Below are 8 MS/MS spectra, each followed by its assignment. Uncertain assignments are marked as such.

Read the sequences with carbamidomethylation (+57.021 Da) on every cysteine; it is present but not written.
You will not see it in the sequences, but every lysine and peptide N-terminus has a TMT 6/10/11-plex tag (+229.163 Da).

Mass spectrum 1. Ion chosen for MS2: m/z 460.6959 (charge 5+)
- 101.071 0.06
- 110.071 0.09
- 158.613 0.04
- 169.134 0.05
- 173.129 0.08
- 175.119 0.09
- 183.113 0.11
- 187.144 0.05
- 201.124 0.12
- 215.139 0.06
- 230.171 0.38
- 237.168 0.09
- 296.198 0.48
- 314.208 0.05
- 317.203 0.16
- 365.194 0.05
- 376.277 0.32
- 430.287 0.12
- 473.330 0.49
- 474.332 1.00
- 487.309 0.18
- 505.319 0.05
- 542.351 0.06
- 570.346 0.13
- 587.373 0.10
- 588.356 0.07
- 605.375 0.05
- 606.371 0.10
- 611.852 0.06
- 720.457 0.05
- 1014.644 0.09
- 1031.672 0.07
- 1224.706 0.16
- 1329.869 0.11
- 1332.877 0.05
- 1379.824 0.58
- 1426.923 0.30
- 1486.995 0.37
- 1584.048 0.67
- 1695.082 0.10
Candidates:
1. SLGTQPPKKAVEK	99%
PTMs: only the fixed ones
Calculated mass: 2298.4446 Da
Precursor mass error: -0.7 ppm
Bond coverage: 9 of 12
Stretches of unproven order: P7-K9, A10-V11
Fragment assignments:
- 101.071 0.06 <imm(Q)>
- 110.071 0.09 <?>
- 158.613 0.04 <?>
- 169.134 0.05 <?>
- 173.129 0.08 <?>
- 175.119 0.09 <?>
- 183.113 0.11 <?>
- 187.144 0.05 <?>
- 201.124 0.12 <?>
- 215.139 0.06 <?>
- 230.171 0.38 <intact tag>
- 237.168 0.09 <?>
- 296.198 0.48 <?>
- 314.208 0.05 <?>
- 317.203 0.16 <b1>
- 365.194 0.05 <?>
- 376.277 0.32 <y1>
- 430.287 0.12 <b2>
- 473.330 0.49 <?>
- 474.332 1.00 <?>
- 487.309 0.18 <b3>
- 505.319 0.05 <y2>
- 542.351 0.06 <b9+++>
- 570.346 0.13 <b4-H2O>
- 587.373 0.10 <?>
- 588.356 0.07 <b4>
- 605.375 0.05 <?>
- 606.371 0.10 <?>
- 611.852 0.06 <?>
- 720.457 0.05 <?>
- 1014.644 0.09 <?>
- 1031.672 0.07 <?>
- 1224.706 0.16 <?>
- 1329.869 0.11 <?>
- 1332.877 0.05 <?>
- 1379.824 0.58 <?>
- 1426.923 0.30 <?>
- 1486.995 0.37 <y7>
- 1584.048 0.67 <y8>
- 1695.082 0.10 <y9-NH3>

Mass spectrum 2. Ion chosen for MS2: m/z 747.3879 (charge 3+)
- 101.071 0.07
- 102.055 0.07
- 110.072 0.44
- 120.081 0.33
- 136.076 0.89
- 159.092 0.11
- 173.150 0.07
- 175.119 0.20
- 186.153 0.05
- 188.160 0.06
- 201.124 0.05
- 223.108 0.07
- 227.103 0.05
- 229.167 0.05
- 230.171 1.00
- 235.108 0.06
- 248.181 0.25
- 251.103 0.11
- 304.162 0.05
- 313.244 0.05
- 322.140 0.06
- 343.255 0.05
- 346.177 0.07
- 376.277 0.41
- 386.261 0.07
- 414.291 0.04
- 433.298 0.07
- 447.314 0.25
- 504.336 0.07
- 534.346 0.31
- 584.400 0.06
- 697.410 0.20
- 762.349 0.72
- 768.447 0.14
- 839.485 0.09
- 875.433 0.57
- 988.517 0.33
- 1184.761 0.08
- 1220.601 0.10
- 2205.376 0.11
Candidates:
1. DSSQDLLYSYAAYSAK	99%
PTMs: only the fixed ones
Calculated mass: 2239.1414 Da
Precursor mass error: +0.2 ppm
Bond coverage: 9 of 15
Stretches of unproven order: D1-D5, Y8-Y10
Fragment assignments:
- 101.071 0.07 <imm(Q)>
- 102.055 0.07 <?>
- 110.072 0.44 <?>
- 120.081 0.33 <?>
- 136.076 0.89 <imm(Y)>
- 159.092 0.11 <?>
- 173.150 0.07 <?>
- 175.119 0.20 <?>
- 186.153 0.05 <?>
- 188.160 0.06 <?>
- 201.124 0.05 <?>
- 223.108 0.07 <internal-YS-CO>
- 227.103 0.05 <?>
- 229.167 0.05 <?>
- 230.171 1.00 <intact tag>
- 235.108 0.06 <internal-YA>
- 248.181 0.25 <?>
- 251.103 0.11 <internal-YS>
- 304.162 0.05 <?>
- 313.244 0.05 <?>
- 322.140 0.06 <internal-SYA>
- 343.255 0.05 <?>
- 346.177 0.07 <?>
- 376.277 0.41 <y1>
- 386.261 0.07 <?>
- 414.291 0.04 <?>
- 433.298 0.07 <?>
- 447.314 0.25 <y2>
- 504.336 0.07 <?>
- 534.346 0.31 <y3>
- 584.400 0.06 <?>
- 697.410 0.20 <y4>
- 762.349 0.72 <b5>
- 768.447 0.14 <y5>
- 839.485 0.09 <y6>
- 875.433 0.57 <b6>
- 988.517 0.33 <b7>
- 1184.761 0.08 <?>
- 1220.601 0.10 <b9-H2O>
- 2205.376 0.11 <?>

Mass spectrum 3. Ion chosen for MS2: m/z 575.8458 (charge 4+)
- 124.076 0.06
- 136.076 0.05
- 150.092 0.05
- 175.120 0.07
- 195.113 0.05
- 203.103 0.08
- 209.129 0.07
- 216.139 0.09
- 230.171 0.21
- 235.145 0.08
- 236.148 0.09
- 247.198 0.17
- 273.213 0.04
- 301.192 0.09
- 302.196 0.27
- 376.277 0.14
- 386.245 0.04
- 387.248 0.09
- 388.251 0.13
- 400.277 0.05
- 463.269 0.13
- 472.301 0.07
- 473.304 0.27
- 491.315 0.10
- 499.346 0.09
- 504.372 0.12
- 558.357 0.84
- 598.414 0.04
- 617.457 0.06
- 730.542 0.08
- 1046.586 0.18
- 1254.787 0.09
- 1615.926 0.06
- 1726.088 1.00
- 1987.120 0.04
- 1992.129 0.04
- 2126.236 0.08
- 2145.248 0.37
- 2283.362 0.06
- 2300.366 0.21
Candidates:
1. GLVVSPKDYSTKYR	90%
PTMs: only the fixed ones
Calculated mass: 2299.3509 Da
Precursor mass error: +1.4 ppm
Bond coverage: 6 of 13
Stretches of unproven order: G1-L2, P6-D8, Y9-Y13
Fragment assignments:
- 124.076 0.06 <?>
- 136.076 0.05 <imm(Y)>
- 150.092 0.05 <?>
- 175.120 0.07 <y1>
- 195.113 0.05 <?>
- 203.103 0.08 <?>
- 209.129 0.07 <?>
- 216.139 0.09 <?>
- 230.171 0.21 <intact tag>
- 235.145 0.08 <?>
- 236.148 0.09 <?>
- 247.198 0.17 <?>
- 273.213 0.04 <?>
- 301.192 0.09 <?>
- 302.196 0.27 <?>
- 376.277 0.14 <?>
- 386.245 0.04 <?>
- 387.248 0.09 <?>
- 388.251 0.13 <?>
- 400.277 0.05 <b2>
- 463.269 0.13 <?>
- 472.301 0.07 <?>
- 473.304 0.27 <?>
- 491.315 0.10 <?>
- 499.346 0.09 <b3>
- 504.372 0.12 <?>
- 558.357 0.84 <?>
- 598.414 0.04 <b4>
- 617.457 0.06 <?>
- 730.542 0.08 <?>
- 1046.586 0.18 <y6>
- 1254.787 0.09 <b8>
- 1615.926 0.06 <y9>
- 1726.088 1.00 <?>
- 1987.120 0.04 <?>
- 1992.129 0.04 <?>
- 2126.236 0.08 <b13>
- 2145.248 0.37 <?>
- 2283.362 0.06 <?>
- 2300.366 0.21 <parent>

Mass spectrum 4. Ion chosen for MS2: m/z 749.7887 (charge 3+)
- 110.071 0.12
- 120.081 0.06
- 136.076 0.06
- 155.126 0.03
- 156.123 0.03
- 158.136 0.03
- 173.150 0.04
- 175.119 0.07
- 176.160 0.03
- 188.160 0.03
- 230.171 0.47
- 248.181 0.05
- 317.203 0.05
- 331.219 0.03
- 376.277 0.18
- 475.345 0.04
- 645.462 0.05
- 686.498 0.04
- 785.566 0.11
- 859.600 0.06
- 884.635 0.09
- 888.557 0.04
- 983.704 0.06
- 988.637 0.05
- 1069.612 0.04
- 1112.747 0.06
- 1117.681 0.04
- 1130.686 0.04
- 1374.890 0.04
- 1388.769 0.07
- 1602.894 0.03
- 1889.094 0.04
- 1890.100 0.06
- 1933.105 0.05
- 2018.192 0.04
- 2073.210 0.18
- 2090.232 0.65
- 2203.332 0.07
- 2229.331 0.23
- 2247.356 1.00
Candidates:
1. TAKELEEEITLRK	90%
PTMs: only the fixed ones
Calculated mass: 2246.3454 Da
Precursor mass error: -0.5 ppm
Bond coverage: 7 of 12
Stretches of unproven order: A2-E4, L5-E6, I9-T10, L11-R12
Fragment assignments:
- 110.071 0.12 <?>
- 120.081 0.06 <?>
- 136.076 0.06 <?>
- 155.126 0.03 <?>
- 156.123 0.03 <?>
- 158.136 0.03 <?>
- 173.150 0.04 <?>
- 175.119 0.07 <?>
- 176.160 0.03 <?>
- 188.160 0.03 <?>
- 230.171 0.47 <intact tag>
- 248.181 0.05 <?>
- 317.203 0.05 <?>
- 331.219 0.03 <b1>
- 376.277 0.18 <y1>
- 475.345 0.04 <?>
- 645.462 0.05 <y3>
- 686.498 0.04 <?>
- 785.566 0.11 <?>
- 859.600 0.06 <y5>
- 884.635 0.09 <?>
- 888.557 0.04 <b4>
- 983.704 0.06 <?>
- 988.637 0.05 <y6>
- 1069.612 0.04 <?>
- 1112.747 0.06 <?>
- 1117.681 0.04 <y7>
- 1130.686 0.04 <b6>
- 1374.890 0.04 <?>
- 1388.769 0.07 <b8>
- 1602.894 0.03 <b10>
- 1889.094 0.04 <?>
- 1890.100 0.06 <?>
- 1933.105 0.05 <?>
- 2018.192 0.04 <?>
- 2073.210 0.18 <?>
- 2090.232 0.65 <?>
- 2203.332 0.07 <?>
- 2229.331 0.23 <?>
- 2247.356 1.00 <parent>

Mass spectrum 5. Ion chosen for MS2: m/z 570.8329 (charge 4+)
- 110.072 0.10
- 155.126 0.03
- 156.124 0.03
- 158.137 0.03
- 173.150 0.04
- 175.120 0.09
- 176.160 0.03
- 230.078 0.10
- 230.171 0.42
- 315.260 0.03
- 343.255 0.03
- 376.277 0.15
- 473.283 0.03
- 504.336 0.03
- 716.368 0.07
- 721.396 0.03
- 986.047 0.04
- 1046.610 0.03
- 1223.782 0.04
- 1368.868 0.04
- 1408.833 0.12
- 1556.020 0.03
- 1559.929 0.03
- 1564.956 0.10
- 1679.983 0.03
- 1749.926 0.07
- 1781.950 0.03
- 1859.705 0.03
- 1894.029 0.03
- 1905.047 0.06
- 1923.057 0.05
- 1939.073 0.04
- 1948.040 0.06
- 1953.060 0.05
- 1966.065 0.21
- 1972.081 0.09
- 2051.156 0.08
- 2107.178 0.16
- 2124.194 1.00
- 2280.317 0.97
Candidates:
1. IEEDKKETEDK	90%
PTMs: only the fixed ones
Calculated mass: 2279.3032 Da
Precursor mass error: -0.3 ppm
Bond coverage: 5 of 10
Stretches of unproven order: K5-E7, T8-D10
Fragment assignments:
- 110.072 0.10 <?>
- 155.126 0.03 <?>
- 156.124 0.03 <?>
- 158.137 0.03 <?>
- 173.150 0.04 <?>
- 175.120 0.09 <?>
- 176.160 0.03 <?>
- 230.078 0.10 <?>
- 230.171 0.42 <intact tag>
- 315.260 0.03 <a1>
- 343.255 0.03 <b1>
- 376.277 0.15 <y1>
- 473.283 0.03 <?>
- 504.336 0.03 <?>
- 716.368 0.07 <b4>
- 721.396 0.03 <y4>
- 986.047 0.04 <?>
- 1046.610 0.03 <?>
- 1223.782 0.04 <?>
- 1368.868 0.04 <?>
- 1408.833 0.12 <?>
- 1556.020 0.03 <?>
- 1559.929 0.03 <b7>
- 1564.956 0.10 <y7>
- 1679.983 0.03 <y8>
- 1749.926 0.07 <?>
- 1781.950 0.03 <?>
- 1859.705 0.03 <?>
- 1894.029 0.03 <?>
- 1905.047 0.06 <b10>
- 1923.057 0.05 <?>
- 1939.073 0.04 <?>
- 1948.040 0.06 <?>
- 1953.060 0.05 <?>
- 1966.065 0.21 <?>
- 1972.081 0.09 <?>
- 2051.156 0.08 <?>
- 2107.178 0.16 <?>
- 2124.194 1.00 <?>
- 2280.317 0.97 <parent>

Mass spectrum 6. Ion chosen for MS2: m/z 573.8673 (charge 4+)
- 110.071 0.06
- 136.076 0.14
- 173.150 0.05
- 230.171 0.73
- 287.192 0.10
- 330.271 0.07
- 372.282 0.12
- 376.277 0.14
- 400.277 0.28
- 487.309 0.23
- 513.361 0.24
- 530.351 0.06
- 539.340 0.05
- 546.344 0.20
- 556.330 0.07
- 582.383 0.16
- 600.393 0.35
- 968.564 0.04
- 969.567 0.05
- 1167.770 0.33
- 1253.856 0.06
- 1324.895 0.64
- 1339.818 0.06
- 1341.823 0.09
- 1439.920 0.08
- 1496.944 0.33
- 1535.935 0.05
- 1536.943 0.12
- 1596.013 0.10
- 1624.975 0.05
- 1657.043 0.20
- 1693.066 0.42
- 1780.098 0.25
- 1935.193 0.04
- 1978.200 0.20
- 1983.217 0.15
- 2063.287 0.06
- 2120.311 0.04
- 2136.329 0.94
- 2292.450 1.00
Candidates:
1. GIISPVGDAYKKK	99%
PTMs: only the fixed ones
Calculated mass: 2291.4388 Da
Precursor mass error: +0.6 ppm
Bond coverage: 10 of 12
Stretches of unproven order: Y10-K12
Fragment assignments:
- 110.071 0.06 <?>
- 136.076 0.14 <imm(Y)>
- 173.150 0.05 <?>
- 230.171 0.73 <intact tag>
- 287.192 0.10 <b1>
- 330.271 0.07 <?>
- 372.282 0.12 <a2>
- 376.277 0.14 <y1>
- 400.277 0.28 <b2>
- 487.309 0.23 <?>
- 513.361 0.24 <b3>
- 530.351 0.06 <?>
- 539.340 0.05 <?>
- 546.344 0.20 <?>
- 556.330 0.07 <?>
- 582.383 0.16 <b4-H2O>
- 600.393 0.35 <b4>
- 968.564 0.04 <b8>
- 969.567 0.05 <b8 13C>
- 1167.770 0.33 <?>
- 1253.856 0.06 <y4>
- 1324.895 0.64 <y5>
- 1339.818 0.06 <?>
- 1341.823 0.09 <?>
- 1439.920 0.08 <y6>
- 1496.944 0.33 <y7>
- 1535.935 0.05 <?>
- 1536.943 0.12 <?>
- 1596.013 0.10 <y8>
- 1624.975 0.05 <?>
- 1657.043 0.20 <?>
- 1693.066 0.42 <y9>
- 1780.098 0.25 <y10>
- 1935.193 0.04 <?>
- 1978.200 0.20 <?>
- 1983.217 0.15 <?>
- 2063.287 0.06 <?>
- 2120.311 0.04 <?>
- 2136.329 0.94 <?>
- 2292.450 1.00 <parent>

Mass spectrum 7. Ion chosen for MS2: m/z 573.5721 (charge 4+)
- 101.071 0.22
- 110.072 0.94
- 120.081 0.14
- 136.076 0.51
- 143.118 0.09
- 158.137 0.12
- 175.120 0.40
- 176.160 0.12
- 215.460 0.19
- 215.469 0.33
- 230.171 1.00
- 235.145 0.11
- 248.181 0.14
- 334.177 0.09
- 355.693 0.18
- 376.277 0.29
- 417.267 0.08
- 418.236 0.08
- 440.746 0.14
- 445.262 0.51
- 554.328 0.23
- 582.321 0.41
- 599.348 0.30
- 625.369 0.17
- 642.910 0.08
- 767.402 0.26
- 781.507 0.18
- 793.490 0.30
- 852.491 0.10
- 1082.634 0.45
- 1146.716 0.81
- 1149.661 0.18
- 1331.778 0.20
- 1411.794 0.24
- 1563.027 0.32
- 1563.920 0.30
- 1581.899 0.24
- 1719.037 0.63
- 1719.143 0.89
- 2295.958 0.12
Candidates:
1. TNHQGIYVLQDNKFR	99%
PTMs: only the fixed ones
Calculated mass: 2290.2588 Da
Precursor mass error: +0.2 ppm
Bond coverage: 8 of 14
Stretches of unproven order: T1-N2, Y7-V8, L9-D11, N12-F14
Fragment assignments:
- 101.071 0.22 <imm(Q)>
- 110.072 0.94 <imm(H)>
- 120.081 0.14 <imm(F)>
- 136.076 0.51 <imm(Y)>
- 143.118 0.09 <?>
- 158.137 0.12 <?>
- 175.120 0.40 <y1>
- 176.160 0.12 <?>
- 215.460 0.19 <?>
- 215.469 0.33 <?>
- 230.171 1.00 <intact tag>
- 235.145 0.11 <?>
- 248.181 0.14 <?>
- 334.177 0.09 <internal-GIY>
- 355.693 0.18 <b4++>
- 376.277 0.29 <?>
- 417.267 0.08 <a2>
- 418.236 0.08 <?>
- 440.746 0.14 <b6++>
- 445.262 0.51 <b2>
- 554.328 0.23 <a3>
- 582.321 0.41 <b3>
- 599.348 0.30 <?>
- 625.369 0.17 <?>
- 642.910 0.08 <?>
- 767.402 0.26 <b5>
- 781.507 0.18 <?>
- 793.490 0.30 <y4>
- 852.491 0.10 <?>
- 1082.634 0.45 <?>
- 1146.716 0.81 <?>
- 1149.661 0.18 <y7>
- 1331.778 0.20 <?>
- 1411.794 0.24 <y9>
- 1563.027 0.32 <?>
- 1563.920 0.30 <?>
- 1581.899 0.24 <y11>
- 1719.037 0.63 <?>
- 1719.143 0.89 <?>
- 2295.958 0.12 <?>

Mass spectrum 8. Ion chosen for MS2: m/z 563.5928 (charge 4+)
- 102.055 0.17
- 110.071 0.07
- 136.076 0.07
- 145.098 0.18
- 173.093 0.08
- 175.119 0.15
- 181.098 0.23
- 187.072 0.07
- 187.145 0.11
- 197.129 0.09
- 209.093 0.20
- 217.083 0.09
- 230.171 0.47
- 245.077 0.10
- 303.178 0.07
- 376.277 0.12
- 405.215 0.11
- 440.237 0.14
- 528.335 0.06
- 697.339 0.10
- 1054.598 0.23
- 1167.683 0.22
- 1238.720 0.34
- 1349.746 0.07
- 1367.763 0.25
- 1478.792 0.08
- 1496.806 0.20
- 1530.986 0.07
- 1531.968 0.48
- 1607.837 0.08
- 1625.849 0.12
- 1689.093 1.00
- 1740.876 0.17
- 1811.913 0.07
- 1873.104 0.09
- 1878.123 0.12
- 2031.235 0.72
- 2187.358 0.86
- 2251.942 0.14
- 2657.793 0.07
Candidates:
1. LAQDKEEM(+15.99)KVK	60%
2. another sequence or form	40%
Fragment assignments:
- 102.055 0.17 <imm(E)>
- 110.071 0.07 <?>
- 136.076 0.07 <?>
- 145.098 0.18 <?>
- 173.093 0.08 <?>
- 175.119 0.15 <?>
- 181.098 0.23 <?>
- 187.072 0.07 <?>
- 187.145 0.11 <?>
- 197.129 0.09 <?>
- 209.093 0.20 <?>
- 217.083 0.09 <?>
- 230.171 0.47 <intact tag>
- 245.077 0.10 <?>
- 303.178 0.07 <?>
- 376.277 0.12 <y1>
- 405.215 0.11 <?>
- 440.237 0.14 <?>
- 528.335 0.06 <?>
- 697.339 0.10 <?>
- 1054.598 0.23 <?>
- 1167.683 0.22 <?>
- 1238.720 0.34 <?>
- 1349.746 0.07 <?>
- 1367.763 0.25 <?>
- 1478.792 0.08 <?>
- 1496.806 0.20 <?>
- 1530.986 0.07 <y7-CH4SO>
- 1531.968 0.48 <?>
- 1607.837 0.08 <?>
- 1625.849 0.12 <?>
- 1689.093 1.00 <?>
- 1740.876 0.17 <?>
- 1811.913 0.07 <?>
- 1873.104 0.09 <?>
- 1878.123 0.12 <?>
- 2031.235 0.72 <?>
- 2187.358 0.86 <?>
- 2251.942 0.14 <?>
- 2657.793 0.07 <?>

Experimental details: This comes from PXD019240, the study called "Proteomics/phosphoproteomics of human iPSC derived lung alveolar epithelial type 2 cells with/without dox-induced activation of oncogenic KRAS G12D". In terms of species, the sample is from Homo sapiens. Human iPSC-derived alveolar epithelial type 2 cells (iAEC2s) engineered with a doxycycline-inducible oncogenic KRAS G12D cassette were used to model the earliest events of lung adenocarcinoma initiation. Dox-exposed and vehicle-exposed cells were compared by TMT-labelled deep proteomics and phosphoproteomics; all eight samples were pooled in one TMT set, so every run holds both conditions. For digestion, trypsin was used. The measurements were made on Q Exactive HF-X. Where isotope peaks gave a fragment's charge, it was converted to its singly charged m/z.